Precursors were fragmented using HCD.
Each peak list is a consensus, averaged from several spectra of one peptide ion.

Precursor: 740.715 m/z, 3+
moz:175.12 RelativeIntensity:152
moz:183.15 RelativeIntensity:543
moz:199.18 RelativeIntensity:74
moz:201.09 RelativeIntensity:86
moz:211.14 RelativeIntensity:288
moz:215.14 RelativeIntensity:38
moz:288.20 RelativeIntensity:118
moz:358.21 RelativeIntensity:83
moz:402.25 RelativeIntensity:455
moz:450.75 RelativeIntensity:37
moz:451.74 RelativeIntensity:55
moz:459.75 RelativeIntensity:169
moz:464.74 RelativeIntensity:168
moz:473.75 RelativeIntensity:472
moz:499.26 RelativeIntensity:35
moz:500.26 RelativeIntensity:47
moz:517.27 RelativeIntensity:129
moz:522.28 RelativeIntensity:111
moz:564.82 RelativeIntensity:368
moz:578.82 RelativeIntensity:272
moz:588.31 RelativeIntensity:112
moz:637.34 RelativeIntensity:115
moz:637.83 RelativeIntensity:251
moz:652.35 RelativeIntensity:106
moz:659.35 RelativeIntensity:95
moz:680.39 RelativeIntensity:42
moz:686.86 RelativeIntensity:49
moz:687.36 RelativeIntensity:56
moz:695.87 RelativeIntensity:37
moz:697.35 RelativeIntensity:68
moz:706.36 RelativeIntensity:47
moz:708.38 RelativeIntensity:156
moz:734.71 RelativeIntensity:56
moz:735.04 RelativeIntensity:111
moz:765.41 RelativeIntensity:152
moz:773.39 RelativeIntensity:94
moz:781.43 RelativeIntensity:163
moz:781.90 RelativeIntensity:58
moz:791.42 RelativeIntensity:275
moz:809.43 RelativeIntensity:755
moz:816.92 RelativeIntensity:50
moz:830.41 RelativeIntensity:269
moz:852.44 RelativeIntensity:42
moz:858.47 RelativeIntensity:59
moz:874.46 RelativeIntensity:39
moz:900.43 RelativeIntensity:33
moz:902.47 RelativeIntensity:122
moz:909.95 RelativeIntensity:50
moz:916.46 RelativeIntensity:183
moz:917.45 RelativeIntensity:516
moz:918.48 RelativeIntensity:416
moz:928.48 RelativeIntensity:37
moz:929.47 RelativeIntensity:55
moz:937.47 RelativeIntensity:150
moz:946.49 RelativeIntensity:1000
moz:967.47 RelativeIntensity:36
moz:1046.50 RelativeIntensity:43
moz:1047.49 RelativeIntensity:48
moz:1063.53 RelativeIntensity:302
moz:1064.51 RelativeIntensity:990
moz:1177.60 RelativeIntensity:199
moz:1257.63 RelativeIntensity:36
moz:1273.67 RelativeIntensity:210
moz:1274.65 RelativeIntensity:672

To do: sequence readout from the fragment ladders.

Precursor m/z 740.715 at 3+ works out to 2219.123 Da neutral mass.

y series (read from the C-terminus; start 19.018, water plus a proton):
y1 175.12: +156.10 = R
y2 288.20: +113.08 = L/I
y3 402.25: +114.05 = N
y4 517.27: +115.02 = a mass that would fit D
y5 588.31: +71.04 = A
y6 659.35: +71.04 = A
y7 773.39: +114.04 = N
y8 830.41: +57.02 = G
y9 917.45: +87.04 = S
y10 1064.51: +147.06 = F
y11 1177.60: +113.09 = L/I
y12 1274.65: +97.05 = P
Last y ion to MH+: 945.48 = a stretch of undetermined residues

With a proton (1.007) as the starting point, the b ladder from the N-terminus reads:
b? 637.34: +636.33 = a stretch of undetermined residues
b? 708.38: +71.04 = A
b? 809.43: +101.05 = T
b? 946.49: +137.06 = H

Reading, N- to C-terminus: [636.33]ATHPLFSGNAA[115.02]NLR (unresolved stretches are given as masses). Mass does not tell L from I, so L stands for either.

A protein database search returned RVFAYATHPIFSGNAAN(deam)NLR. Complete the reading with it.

- RVFAY: calculated 636.338, observed 636.33
- N(deam): calculated 115.027, observed 115.02
The peptide's calculated mass is 2219.124 Da.

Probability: 99%
Annotation: 175.12 y1 | 288.20 y2 | 402.25 y3 | 517.27 y4 | 588.31 y5 | 659.35 y6 | 773.39 y7 | 830.41 y8 | 917.45 y9 | 1064.51 y10 | 1177.60 y11 | 1274.65 y12 | 637.83 y12 2+ | 706.36 y13 2+ | 637.34 b5 | 708.38 b6 | 809.43 b7 | 946.49 b8 | 473.75 b8 2+ | 522.28 b9 2+ | 578.82 b10 2+ | 652.35 b11 2+ | 695.87 b12 2+ | 816.92 b15 2+ | 852.44 b16 2+ | 909.95 b17 2+ | 499.26 y4-H2O | 900.43 y9-NH3 | 1046.50 y10-H2O | 1047.49 y10-NH3 | 1257.63 y12-NH3 | 697.35 y13-H2O 2+ | 791.42 b7-H2O | 928.48 b8-H2O | 929.47 b8-NH3 | 464.74 b8-H2O 2+ | 686.86 b12-H2O 2+ | 687.36 b12-NH3 2+ | 680.39 a6 | 781.43 a7 | 918.48 a8 | 734.71 precursor-H2O 3+ | 735.04 precursor-NH3 3+ | 183.15 internal PI-CO | 211.14 internal PI | 358.21 internal PIF